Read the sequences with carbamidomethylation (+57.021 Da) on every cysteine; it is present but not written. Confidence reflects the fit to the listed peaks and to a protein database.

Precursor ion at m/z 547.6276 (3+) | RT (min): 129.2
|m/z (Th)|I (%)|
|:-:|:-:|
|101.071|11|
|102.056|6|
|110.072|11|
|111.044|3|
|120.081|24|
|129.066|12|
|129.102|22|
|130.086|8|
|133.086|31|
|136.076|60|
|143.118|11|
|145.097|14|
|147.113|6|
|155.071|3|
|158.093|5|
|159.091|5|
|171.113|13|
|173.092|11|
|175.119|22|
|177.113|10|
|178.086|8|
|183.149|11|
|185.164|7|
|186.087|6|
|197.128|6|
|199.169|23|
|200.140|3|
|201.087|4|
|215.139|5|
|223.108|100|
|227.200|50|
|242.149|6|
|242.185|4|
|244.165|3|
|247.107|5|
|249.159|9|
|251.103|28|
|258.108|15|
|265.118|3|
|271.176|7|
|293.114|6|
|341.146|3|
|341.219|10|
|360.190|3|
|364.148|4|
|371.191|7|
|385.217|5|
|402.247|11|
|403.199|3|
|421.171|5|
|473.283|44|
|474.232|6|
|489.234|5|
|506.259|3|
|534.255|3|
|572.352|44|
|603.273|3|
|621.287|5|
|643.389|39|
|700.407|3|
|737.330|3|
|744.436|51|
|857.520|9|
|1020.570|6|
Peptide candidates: {"SYLGAEYITAVANLR": "99%"}
Modified residues: none | Molecular formula: C74H117N19O23 | Calculated monoisotopic mass: 1639.8570 Da | Mass error: +2.4 ppm | Backbone bonds with an ion: 9 of 14 | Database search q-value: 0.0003
Peaks accounted for: 101.071 = internal GA-CO; 102.056 = imm(E); 129.066 = internal GA; 136.076 = imm(Y); 143.118 = internal LG-CO; 145.097 = internal TA-CO; 158.093 = y1-NH3; 171.113 = internal LG; 173.092 = internal TA; 175.119 = y1; 186.087 = internal AN; 197.128 = internal IT-H2O; 201.087 = internal AE; 215.139 = internal IT; 223.108 = a2; 242.149 = internal LGA; 251.103 = b2; 258.108 = internal GAE; 265.118 = internal EY-CO; 271.176 = y2-NH3; 293.114 = internal EY; 364.148 = internal AEY; 371.191 = internal LGAE; 385.217 = y3-NH3; 402.247 = y3; 403.199 = b4-H2O; 421.171 = internal GAEY; 473.283 = y4; 474.232 = b5-H2O; 572.352 = y5; 603.273 = b6-H2O; 621.287 = b6; 643.389 = y6; 744.436 = y7; 857.520 = y8

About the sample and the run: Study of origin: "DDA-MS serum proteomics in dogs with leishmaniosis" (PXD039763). The analysed material came from Canis lupus familiaris. Conditions of this sample: material: serum; extract: SCX elution 100 mM NH4HCO3. The proteins had been digested by trypsin. Tandem mass spectra were obtained on Q Exactive.